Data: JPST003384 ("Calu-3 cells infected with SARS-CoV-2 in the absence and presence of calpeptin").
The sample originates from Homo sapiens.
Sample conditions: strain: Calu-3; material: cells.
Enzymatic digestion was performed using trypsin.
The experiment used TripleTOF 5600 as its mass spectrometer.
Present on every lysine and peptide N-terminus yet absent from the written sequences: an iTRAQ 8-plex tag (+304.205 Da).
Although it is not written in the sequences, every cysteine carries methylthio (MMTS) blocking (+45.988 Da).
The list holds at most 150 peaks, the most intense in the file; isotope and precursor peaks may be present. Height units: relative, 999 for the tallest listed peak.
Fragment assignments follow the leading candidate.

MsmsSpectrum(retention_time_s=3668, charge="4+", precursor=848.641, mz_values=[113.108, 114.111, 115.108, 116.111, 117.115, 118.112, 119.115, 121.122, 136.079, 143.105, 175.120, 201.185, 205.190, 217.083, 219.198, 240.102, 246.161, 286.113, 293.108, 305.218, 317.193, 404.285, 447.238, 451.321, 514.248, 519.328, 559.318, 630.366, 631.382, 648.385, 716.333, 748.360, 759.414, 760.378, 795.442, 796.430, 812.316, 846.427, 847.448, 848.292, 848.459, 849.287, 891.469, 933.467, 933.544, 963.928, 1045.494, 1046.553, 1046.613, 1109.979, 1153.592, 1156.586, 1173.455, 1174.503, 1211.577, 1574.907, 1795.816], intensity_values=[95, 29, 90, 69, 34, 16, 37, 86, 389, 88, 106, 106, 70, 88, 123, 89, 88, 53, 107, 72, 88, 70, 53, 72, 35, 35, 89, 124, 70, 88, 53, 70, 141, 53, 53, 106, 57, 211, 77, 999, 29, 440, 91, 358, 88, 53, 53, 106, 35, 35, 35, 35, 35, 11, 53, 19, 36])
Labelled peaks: 175.120 y1+; 246.161 y2+; 317.193 y3+; 559.318 y5+; 630.366 y6+; 759.414 y7+; 846.427 y8+; 933.467 y9+; 1046.553 y10+; 404.285 b1+; 1211.577 b8+; 1156.586 y11-H2O+; 217.083 int(SE); 136.079 Y immonium; 113.108 reporter ion; 114.111 reporter ion; 115.108 reporter ion; 116.111 reporter ion; 117.115 reporter ion; 118.112 reporter ion; 119.115 reporter ion; 121.122 reporter ion
Leading candidate: VDEFPLCGHM[Oxidation]VSDEYEQLSSEALEAAR
ID confidence: 90%
Not ruled out: none found
Formula: C137[13C]7H223N36[15N]O51S3 | Calculated monoisotopic mass: 3390.5361 Da | Explained intensity: 41% | Backbone bonds with an ion: 11 of 26 | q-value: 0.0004 | Taxon: Homo sapiens